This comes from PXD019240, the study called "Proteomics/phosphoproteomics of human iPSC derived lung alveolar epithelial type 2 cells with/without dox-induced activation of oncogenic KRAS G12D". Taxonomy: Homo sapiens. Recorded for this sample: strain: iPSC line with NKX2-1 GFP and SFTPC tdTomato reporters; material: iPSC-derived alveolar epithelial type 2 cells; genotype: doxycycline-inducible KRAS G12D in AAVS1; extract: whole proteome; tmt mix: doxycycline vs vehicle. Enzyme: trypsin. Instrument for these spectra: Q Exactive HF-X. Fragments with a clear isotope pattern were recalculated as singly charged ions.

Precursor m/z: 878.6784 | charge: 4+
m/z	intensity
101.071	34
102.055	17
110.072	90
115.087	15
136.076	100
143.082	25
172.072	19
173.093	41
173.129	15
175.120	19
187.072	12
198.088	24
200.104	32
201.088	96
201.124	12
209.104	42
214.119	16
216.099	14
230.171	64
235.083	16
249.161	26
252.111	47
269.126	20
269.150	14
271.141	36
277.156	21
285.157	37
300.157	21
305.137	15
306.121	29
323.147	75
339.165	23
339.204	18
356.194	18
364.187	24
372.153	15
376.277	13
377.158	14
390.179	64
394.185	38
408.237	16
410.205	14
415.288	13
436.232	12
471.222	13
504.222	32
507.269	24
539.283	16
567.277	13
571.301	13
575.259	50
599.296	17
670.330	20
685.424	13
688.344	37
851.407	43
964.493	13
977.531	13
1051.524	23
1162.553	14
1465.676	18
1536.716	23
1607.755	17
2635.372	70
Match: AEVNGLAAQGK(+229.16)YEGSGEDGGAAAQSLYIANHAY, probability 0.90
PTMs: a TMT 6/10/11-plex tag on K11 | Error: -0.3 ppm | Cleavages seen: 10 of 32 | Species: Homo sapiens | Order not fixed by the main ion series: A1-E2, N4-G5, L6-Q24, H31-Y33
What each peak is: 136.08: Imm-Y, 201.09: b2, 110.07: Imm-H, 323.15: internal ANH, 390.18: y3, 230.17: intact tag, 575.26: y5, 851.41: y7, 173.09: a2, 394.19: internal ANHA, 688.34: y6, 285.16: internal NGL, 271.14: internal VNG, 101.07: Imm-Q, 504.22: y4, 200.10: internal GAA, 364.19: internal SLY, 1051.52: y9, 300.16: b3, 356.19: internal NGLA, 102.06: Imm-E, 214.12: internal AAA, 1162.55: y10-NH3, 471.22: b5, 567.28: b6-NH3, 964.49: y8, 436.23: internal IANH